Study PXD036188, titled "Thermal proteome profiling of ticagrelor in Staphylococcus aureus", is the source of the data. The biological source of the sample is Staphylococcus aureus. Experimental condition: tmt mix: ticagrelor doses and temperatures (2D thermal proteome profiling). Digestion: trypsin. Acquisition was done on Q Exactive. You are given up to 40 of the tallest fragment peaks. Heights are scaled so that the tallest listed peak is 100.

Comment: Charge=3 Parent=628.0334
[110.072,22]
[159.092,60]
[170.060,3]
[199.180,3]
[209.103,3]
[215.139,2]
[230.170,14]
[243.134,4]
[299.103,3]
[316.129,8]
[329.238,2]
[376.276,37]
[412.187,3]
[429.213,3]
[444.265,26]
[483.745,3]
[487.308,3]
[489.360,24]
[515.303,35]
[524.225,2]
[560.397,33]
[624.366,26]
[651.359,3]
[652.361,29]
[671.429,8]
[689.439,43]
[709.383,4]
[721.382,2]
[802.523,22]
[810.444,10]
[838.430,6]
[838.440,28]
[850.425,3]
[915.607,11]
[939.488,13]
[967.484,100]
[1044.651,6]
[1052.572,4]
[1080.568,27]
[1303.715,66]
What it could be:
  [+229.1629]-VDAHWELIEAIK[+229.1629], near certain
Modifications: a TMT 6/10/11-plex tag on the N-terminus and a TMT 6/10/11-plex tag on K12
Precursor error: +1.0 ppm
Explained intensity: 86%
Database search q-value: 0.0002
Taxon: Staphylococcus aureus
Fragment ions: {"110.072": "imm(H)", "159.092": "imm(W)", "209.103": "int(AH)", "215.139": "int(EL-CO)", "230.170": "intact tag", "243.134": "int(EL)", "316.129": "int(WE)", "329.238": "b1", "376.276": "y1", "429.213": "int(WEL)", "444.265": "b2", "487.308": "a3", "489.360": "y2", "515.303": "b3", "524.225": "int(AHWE)", "560.397": "y3", "624.366": "a4", "652.361": "b4", "671.429": "y4-H2O", "689.439": "y4", "802.523": "y5", "810.444": "a5", "838.440": "b5", "915.607": "y6", "939.488": "a6", "967.484": "b6", "1044.651": "y7", "1052.572": "a7", "1080.568": "b7"}